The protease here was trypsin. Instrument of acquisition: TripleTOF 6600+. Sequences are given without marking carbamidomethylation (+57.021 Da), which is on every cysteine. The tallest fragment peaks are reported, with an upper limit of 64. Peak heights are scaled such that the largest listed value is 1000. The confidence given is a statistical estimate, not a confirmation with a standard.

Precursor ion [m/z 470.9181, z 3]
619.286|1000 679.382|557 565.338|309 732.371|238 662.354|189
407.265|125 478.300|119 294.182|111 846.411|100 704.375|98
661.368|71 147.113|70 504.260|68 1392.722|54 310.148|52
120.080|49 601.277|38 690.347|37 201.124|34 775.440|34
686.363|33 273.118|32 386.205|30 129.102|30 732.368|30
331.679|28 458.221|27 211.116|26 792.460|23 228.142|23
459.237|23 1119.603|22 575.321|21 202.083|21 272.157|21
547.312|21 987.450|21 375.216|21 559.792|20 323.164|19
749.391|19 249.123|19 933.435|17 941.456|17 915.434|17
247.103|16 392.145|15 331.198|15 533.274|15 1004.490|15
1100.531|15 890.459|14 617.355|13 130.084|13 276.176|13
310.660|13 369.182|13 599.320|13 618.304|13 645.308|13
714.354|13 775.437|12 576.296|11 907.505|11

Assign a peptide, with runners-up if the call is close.
ARFEDINSALFK
Conf.: very strong
Also possible: none close

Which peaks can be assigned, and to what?
  120.080 imm. F
  129.102 y1-H2O
  130.084 y1-NH3
  147.113 y1
  202.083 internal-NS
  211.116 b2-NH3
  228.142 b2
  273.118 internal-NSA
  294.182 y2
  310.148 b5^2
  331.679 y6-NH3^2
  375.216 b3
  386.205 internal-INSA
  392.145 internal-FED
  407.265 y3
  458.221 b8-H2O^2
  478.300 y4
  504.260 b4
  565.338 y5
  601.277 b5-H2O
  619.286 b5
  661.368 y6-H2O
  662.354 y6-NH3
  679.382 y6
  704.375 a6
  714.354 b6-H2O
  732.368 b6
  775.437 y7-NH3
  792.460 y7
  846.411 b7
  890.459 y8-NH3
  907.505 y8
  915.434 b8-H2O
  933.435 b8
  987.450 b9-NH3
  1004.490 b9
  1100.531 b10-NH3

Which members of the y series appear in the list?
y1, y2, y3, y4, y5, y6, y7 and y8.

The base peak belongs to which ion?
The peak at m/z 619.286 comes from b5, that is, the first 5 residues (ARFED), charge 1+.